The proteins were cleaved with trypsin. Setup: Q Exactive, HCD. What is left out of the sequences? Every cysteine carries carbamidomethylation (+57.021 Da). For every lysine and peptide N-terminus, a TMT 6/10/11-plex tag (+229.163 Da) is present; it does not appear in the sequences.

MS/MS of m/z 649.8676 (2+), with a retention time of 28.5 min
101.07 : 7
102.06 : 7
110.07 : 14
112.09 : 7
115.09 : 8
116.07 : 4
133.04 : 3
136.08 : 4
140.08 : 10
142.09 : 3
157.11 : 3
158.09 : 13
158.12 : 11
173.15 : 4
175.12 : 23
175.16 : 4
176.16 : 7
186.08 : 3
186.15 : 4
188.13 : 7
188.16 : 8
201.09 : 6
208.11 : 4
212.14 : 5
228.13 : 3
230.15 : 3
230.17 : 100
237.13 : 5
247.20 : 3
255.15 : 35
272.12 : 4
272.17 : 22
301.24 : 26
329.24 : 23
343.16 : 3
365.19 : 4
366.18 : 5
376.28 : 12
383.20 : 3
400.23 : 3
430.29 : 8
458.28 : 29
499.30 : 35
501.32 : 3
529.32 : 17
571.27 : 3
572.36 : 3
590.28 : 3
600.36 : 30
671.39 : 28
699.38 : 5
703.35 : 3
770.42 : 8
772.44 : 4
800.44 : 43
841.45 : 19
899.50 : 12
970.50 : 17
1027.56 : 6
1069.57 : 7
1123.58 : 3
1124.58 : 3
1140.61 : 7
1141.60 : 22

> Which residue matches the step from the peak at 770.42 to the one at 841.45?
Peak-to-peak difference 71.03; matches alanine (A), residue mass 71.04.

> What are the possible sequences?
VEAAAEVQPR [99%]

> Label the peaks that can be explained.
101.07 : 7 [imm(Q)]
102.06 : 7 [imm(E)]
110.07 : 14 [?]
112.09 : 7 [imm(R-NH3)]
115.09 : 8 [?]
116.07 : 4 [?]
133.04 : 3 [?]
136.08 : 4 [?]
140.08 : 10 [?]
142.09 : 3 [?]
157.11 : 3 [y1-H2O]
158.09 : 13 [y1-NH3]
158.12 : 11 [?]
173.15 : 4 [?]
175.12 : 23 [y1]
175.16 : 4 [?]
176.16 : 7 [?]
186.08 : 3 [?]
186.15 : 4 [?]
188.13 : 7 [?]
188.16 : 8 [?]
201.09 : 6 [internal EA]
208.11 : 4 [?]
212.14 : 5 [?]
228.13 : 3 [internal VQ]
230.15 : 3 [?]
230.17 : 100 [intact tag]
237.13 : 5 [?]
247.20 : 3 [?]
255.15 : 35 [y2-NH3]
272.12 : 4 [internal EAA]
272.17 : 22 [y2]
301.24 : 26 [a1]
329.24 : 23 [b1]
343.16 : 3 [internal EAAA]
365.19 : 4 [?]
366.18 : 5 [?]
376.28 : 12 [?]
383.20 : 3 [y3-NH3]
400.23 : 3 [y3]
430.29 : 8 [a2]
458.28 : 29 [b2]
499.30 : 35 [y4]
501.32 : 3 [a3]
529.32 : 17 [b3]
571.27 : 3 [?]
572.36 : 3 [a4]
590.28 : 3 [?]
600.36 : 30 [b4]
671.39 : 28 [b5]
699.38 : 5 [y6]
703.35 : 3 [?]
770.42 : 8 [y7]
772.44 : 4 [a6]
800.44 : 43 [b6]
841.45 : 19 [y8]
899.50 : 12 [b7]
970.50 : 17 [y9]
1027.56 : 6 [b8]
1069.57 : 7 [?]
1123.58 : 3 [?]
1124.58 : 3 [?]
1140.61 : 7 [?]
1141.60 : 22 [?]